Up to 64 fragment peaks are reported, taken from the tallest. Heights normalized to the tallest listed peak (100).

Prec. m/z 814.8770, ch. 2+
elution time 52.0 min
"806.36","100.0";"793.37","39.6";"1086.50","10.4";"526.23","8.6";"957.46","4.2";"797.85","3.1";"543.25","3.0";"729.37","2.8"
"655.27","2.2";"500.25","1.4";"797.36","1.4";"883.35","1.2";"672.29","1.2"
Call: (carb)-VREDENNPFYFR - very weak
Measured neutral mass: 1627.739 Da
Assignments: b4-NH3 (526.23) | b4 (543.25) | b5-NH3 (655.27) | b5 (672.29) | y5 (729.37) | precursor-NH3++ (806.36) | b7-NH3 (883.35) | y7 (957.46) | y8 (1086.50)

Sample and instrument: The proteins underwent trypsin digestion. How were the spectra acquired? On LTQ Orbitrap, using CID.